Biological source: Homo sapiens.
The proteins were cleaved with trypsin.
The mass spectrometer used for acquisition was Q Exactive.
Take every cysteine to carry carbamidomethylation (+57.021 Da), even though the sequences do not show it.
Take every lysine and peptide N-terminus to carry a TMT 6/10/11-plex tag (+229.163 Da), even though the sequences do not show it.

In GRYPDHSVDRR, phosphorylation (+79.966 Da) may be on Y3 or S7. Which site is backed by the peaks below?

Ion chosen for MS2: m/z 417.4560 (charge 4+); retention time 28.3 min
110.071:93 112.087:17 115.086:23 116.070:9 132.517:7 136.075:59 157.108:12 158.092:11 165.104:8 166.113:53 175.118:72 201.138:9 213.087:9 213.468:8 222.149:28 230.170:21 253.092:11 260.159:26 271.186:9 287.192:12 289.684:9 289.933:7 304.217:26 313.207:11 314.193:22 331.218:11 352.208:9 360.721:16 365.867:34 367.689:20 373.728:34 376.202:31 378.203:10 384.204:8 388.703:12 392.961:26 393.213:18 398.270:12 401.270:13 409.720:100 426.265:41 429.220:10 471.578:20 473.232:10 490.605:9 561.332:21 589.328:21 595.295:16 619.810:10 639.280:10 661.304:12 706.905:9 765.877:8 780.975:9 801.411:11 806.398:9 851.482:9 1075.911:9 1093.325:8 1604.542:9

Ion(s) b(4)^2+ at 352.208 and b(5)^2+ at 409.720: match for S7, no match for Y3. The modification lies on S7, hence GRYPDHS[Phospho]VDRR.

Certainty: 0.99
Matched peaks: 110.071 imm. H, 112.087 imm. R-NH3, 136.075 imm. Y, 157.108 y(1)-H2O, 158.092 y(1)-NH3, 166.113 y(2)^2+, 175.118 y(1), 213.087 int PD, 222.149 b(2)^2+, 230.170 tag ion, 253.092 int DH, 287.192 b(1), 313.207 y(2)-H2O, 314.193 y(2)-NH3, 331.218 y(2), 352.208 b(4)^2+, 376.202 y(6)-H3PO4^2+, 392.961 precursor-H3PO4^4+, 393.213 precursor-H3PO4^4+ 13C, 409.720 b(5)^2+, 426.265 b(2)-NH3, 429.220 y(3)-NH3, 589.328 b(3)-NH3, 619.810 b(9)-H3PO4^2+, 801.411 b(5)-NH3